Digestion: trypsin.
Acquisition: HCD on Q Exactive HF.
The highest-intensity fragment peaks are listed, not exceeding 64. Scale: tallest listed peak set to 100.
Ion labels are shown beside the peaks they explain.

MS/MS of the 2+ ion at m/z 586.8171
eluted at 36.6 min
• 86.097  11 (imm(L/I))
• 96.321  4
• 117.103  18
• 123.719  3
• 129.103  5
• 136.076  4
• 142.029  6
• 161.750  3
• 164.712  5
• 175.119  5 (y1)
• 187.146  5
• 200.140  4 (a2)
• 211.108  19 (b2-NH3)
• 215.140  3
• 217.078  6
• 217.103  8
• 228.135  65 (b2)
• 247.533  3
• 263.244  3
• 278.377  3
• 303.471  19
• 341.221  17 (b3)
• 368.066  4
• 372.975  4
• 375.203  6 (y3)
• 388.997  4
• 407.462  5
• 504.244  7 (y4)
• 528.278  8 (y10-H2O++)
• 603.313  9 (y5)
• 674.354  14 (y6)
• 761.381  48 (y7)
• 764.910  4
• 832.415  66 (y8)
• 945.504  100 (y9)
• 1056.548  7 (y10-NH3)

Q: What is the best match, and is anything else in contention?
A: VQLASAVEAER, probability 99%

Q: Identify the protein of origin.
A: COP9 signalosome complex subunit 3 (CSN3, Q8SYG2), residues 342 to 352 (not unique: other genes encoding it, 1).

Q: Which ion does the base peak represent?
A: The peak at m/z 945.504 comes from y9, that is, the last 9 residues (LASAVEAER), charge 1+.